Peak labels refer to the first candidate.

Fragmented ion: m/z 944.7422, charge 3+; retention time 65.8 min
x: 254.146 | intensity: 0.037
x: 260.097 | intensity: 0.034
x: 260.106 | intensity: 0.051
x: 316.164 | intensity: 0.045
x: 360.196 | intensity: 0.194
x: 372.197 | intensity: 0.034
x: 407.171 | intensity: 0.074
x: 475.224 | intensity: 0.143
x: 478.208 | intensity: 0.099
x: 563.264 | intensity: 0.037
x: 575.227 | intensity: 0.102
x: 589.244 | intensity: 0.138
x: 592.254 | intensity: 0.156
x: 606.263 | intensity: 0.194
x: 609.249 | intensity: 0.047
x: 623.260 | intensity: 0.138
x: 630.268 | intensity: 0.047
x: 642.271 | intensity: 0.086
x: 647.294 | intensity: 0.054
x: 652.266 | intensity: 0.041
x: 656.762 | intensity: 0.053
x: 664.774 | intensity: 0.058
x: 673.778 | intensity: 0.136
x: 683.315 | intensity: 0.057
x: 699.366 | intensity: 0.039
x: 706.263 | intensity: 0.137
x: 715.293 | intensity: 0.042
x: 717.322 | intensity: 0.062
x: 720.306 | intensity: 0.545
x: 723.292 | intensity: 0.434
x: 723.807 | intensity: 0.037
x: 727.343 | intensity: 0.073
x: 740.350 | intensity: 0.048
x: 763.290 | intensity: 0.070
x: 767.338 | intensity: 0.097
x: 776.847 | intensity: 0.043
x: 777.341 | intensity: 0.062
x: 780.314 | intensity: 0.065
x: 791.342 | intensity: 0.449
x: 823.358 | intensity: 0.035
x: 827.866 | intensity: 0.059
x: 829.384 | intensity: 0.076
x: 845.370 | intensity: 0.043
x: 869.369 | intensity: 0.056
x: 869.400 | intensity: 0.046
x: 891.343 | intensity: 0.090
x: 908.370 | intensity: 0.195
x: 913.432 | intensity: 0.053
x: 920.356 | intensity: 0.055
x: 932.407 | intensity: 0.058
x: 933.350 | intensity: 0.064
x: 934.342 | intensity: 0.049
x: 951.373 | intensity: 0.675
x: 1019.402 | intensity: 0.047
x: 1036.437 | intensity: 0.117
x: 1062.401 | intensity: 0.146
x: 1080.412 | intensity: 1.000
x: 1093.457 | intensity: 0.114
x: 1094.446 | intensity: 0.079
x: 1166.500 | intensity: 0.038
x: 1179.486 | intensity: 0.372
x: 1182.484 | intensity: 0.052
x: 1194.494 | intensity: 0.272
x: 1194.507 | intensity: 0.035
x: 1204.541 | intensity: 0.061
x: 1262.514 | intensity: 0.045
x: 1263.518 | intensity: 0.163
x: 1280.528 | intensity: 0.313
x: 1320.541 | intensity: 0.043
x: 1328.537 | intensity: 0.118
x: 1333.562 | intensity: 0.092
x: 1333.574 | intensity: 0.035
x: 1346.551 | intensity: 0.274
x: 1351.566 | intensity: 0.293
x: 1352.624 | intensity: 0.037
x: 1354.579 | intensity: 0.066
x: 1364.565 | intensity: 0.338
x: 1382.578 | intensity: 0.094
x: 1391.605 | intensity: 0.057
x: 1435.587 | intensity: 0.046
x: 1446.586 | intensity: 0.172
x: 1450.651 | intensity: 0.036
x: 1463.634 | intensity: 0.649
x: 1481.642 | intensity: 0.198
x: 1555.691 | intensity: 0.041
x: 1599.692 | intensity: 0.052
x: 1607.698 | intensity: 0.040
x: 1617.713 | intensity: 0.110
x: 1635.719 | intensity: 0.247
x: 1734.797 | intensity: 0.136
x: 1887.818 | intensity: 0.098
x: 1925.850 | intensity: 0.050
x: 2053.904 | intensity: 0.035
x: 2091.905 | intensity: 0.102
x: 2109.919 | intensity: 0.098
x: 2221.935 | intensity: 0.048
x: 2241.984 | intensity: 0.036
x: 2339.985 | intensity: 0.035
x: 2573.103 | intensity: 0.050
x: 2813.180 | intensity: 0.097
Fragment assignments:
* 360.20 = y4
* 475.22 = y5
* 606.26 = y6
* 720.31 = y7
* 791.34 = y8
* 951.37 = y9
* 1080.41 = y10
* 1179.49 = y11
* 1280.53 = y12
* 1351.57 = y13
* 2109.92 = y21
* 2573.10 = y25
* 260.11 = b2
* 407.17 = b3
* 478.21 = b4
* 592.25 = b5
* 723.29 = b6
* 780.31 = b7
* 908.37 = b8
* 1036.44 = b9
* 1093.46 = b10
* 1194.51 = b11
* 1382.58 = b13
* 1481.64 = b14
* 589.24 = y6-NH3
* 934.34 = y9-NH3
* 1062.40 = y10-H2O
* 1262.51 = y12-H2O
* 1333.56 = y13-H2O
* 767.34 = y15-H2O++
* 2091.91 = y21-H2O
* 575.23 = b5-NH3
* 706.26 = b6-NH3
* 763.29 = b7-NH3
* 891.34 = b8-NH3
* 1019.40 = b9-NH3
* 1263.52 = b12-H2O
* 1364.57 = b13-H2O
* 1463.63 = b14-H2O
* 1635.72 = b16-H2O
* 1734.80 = b17-H2O
* 2339.99 = b22-H2O
* 1166.50 = a11
* 1354.58 = a13
Best candidate: VC[Carbamidomethyl]FANMGQQGTSTVATVEC[Carbamidomethyl]ANMDGAGR
Confidence: 0.99
Modifications: carbamidomethylation on C2 and carbamidomethylation on C19; Formula: C112H182N36O42S4; Calculated mass: 2831.2095 Da; Error: -1.7 ppm; Matched intensity: 70%; Bonds covered: 21 of 26; Source protein: Very low-density lipoprotein receptor-like (lrp13, A0A8C9ZWA4); Observed mass: 2831.205 Da; Order taken from the database: V1-C2, S12-T13, G24-R27

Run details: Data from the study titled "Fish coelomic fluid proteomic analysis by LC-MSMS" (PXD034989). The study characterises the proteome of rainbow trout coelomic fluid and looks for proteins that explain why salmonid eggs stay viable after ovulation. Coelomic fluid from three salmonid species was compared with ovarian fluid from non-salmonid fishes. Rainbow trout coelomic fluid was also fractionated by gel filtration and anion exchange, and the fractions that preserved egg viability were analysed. Proteolytic enzyme: trypsin. What were the spectra measured on? timsTOF Pro.